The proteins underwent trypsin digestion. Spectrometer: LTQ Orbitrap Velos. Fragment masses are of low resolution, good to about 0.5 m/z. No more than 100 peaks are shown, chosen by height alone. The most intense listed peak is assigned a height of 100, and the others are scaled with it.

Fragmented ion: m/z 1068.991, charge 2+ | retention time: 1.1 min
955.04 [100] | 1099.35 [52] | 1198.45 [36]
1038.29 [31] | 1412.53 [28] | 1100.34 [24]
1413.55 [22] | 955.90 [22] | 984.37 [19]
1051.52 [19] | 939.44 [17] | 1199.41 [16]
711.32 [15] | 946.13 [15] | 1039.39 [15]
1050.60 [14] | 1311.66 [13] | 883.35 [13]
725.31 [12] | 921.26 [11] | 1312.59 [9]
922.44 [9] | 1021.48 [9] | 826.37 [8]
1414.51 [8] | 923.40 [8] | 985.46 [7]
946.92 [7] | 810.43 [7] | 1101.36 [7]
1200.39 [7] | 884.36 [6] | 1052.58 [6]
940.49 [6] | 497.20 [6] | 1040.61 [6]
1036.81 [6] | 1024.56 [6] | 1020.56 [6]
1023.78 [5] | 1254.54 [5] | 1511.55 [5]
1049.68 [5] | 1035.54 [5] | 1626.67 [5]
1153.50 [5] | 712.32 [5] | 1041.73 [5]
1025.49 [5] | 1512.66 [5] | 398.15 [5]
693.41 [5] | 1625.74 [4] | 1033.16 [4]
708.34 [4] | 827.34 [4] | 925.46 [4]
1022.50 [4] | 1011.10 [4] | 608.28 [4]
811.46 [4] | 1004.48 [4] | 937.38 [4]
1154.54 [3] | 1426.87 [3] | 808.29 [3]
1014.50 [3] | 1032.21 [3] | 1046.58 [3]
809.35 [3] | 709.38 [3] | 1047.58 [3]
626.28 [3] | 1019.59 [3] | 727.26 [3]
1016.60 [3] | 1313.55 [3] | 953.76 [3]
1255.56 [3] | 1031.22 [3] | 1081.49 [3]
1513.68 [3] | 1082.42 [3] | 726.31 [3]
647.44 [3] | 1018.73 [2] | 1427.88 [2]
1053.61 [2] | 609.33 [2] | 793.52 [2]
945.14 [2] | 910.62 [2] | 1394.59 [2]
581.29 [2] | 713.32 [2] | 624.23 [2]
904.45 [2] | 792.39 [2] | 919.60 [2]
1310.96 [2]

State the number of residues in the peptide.
20 residues long.

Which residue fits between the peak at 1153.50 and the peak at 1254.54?
Measured gap 101.04 versus residue mass 101.05: a match to threonine (T).

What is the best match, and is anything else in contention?
VEPWNVTLVDTGDSSM[+15.9949]TGGR (0.99)

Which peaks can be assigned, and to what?
624.23: y6
711.32: y7
883.35: y9
984.37: y10
1099.35: y11
1198.45: y12
1412.53: y14
1625.74: y16
955.04: y18(2+)
626.28: b5
725.31: b6
939.44: b8
1153.50: b10
1254.54: b11
1311.66: b12
1394.59: y14-H2O
946.13: y18-H2O(2+)
608.28: b5-H2O
708.34: b6-NH3
1020.56: b9-H2O
1021.48: b9-NH3
826.37: b7 or y8
712.32: y7+i
726.31: b6+i
884.36: y9+i
940.49: b8+i
985.46: y10+i
1022.50: b9-NH3+i
1100.34: y11+i
1154.54: b10+i
1199.41: y12+i
1255.56: b11+i
1312.59: b12+i
1413.55: y14+i
1626.67: y16+i